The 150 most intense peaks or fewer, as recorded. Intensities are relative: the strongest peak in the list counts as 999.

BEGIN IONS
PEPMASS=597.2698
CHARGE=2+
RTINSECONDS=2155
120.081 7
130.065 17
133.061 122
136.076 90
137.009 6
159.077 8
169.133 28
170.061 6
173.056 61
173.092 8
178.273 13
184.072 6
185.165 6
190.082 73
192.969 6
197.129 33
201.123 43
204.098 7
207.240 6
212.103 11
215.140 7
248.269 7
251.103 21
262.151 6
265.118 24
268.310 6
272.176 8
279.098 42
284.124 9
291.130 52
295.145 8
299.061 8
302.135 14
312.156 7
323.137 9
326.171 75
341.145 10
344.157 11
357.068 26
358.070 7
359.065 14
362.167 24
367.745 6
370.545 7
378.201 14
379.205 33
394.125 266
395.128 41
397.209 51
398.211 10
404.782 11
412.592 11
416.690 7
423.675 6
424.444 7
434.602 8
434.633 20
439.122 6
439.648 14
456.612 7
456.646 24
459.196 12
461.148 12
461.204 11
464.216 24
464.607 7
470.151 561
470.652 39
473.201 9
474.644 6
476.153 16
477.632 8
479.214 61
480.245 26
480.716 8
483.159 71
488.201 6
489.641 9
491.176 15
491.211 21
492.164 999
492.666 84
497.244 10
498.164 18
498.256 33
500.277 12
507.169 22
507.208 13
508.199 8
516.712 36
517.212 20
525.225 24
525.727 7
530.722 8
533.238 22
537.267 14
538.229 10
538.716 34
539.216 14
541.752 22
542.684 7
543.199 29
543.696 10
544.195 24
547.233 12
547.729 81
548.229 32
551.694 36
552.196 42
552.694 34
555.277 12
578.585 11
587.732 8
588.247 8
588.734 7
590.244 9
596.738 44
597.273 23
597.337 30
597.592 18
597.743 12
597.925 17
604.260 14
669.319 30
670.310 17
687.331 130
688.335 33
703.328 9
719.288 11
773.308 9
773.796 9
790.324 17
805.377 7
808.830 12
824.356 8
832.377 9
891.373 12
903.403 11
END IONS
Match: YDDIPVEATGN
Estimated confidence: firm, 99%
Other possibilities: nothing close
Modifications: none
Theoretical neutral mass: 1192.5248 Da
Precursor mass error: +0.2 ppm
Backbone bonds with an ion: 9 of 10
Assigned peaks: 133.061 (y1) | 136.076 (imm Y) | 173.056 (y2-NH3) | 190.082 (y2) | 251.103 (a2) | 279.098 (b2) | 284.124 (EAT-H2O internal) | 291.130 (y3) | 302.135 (EAT internal) | 326.171 (DIP internal) | 344.157 (y4-H2O) | 362.167 (y4) | 394.125 (b3) | 395.128 (b3 M+1) | 397.209 (PVEA internal) | 398.211 (PVEA internal M+1) | 473.201 (y5-H2O) | 479.214 (a4) | 491.211 (y5) | 498.256 (PVEAT internal) | 507.208 (b4) | 555.277 (PVEATG internal) | 597.273 (prec^2) | 604.260 (b5) | 669.319 (y7-H2O) | 670.310 (y7-NH3) | 687.331 (y7) | 688.335 (y7 M+1) | 703.328 (b6) | 832.377 (b7) | 903.403 (b8)

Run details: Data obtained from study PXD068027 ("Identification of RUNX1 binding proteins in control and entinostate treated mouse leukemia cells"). Organism: Mus musculus. The study asks which proteins bind the transcription factor RUNX1 in mouse leukemia cells and whether the interactions depend on HDAC1. Mouse CM+ (Cbfb-MYH11) leukemia cells were treated with the HDAC inhibitor entinostat or DMSO for 24 h, and nuclear lysates were immunoprecipitated with anti-RUNX1 antibody for label-free proteomics (four control and five treated replicates). Recorded for this sample: strain: CM+ leukemia cells (Cbfb+/56M, Mx1-Cre+), mixed C57BL/6;129S background; material: leukemia cells, nuclear lysate; health: acute myeloid leukemia; treatment: vehicle (DMSO); time: 24 h; extract: anti-RUNX1 immunoprecipitation. The peptides result from digestion with trypsin. Instrument used: Orbitrap Fusion Lumos. Fragmentation used: HCD.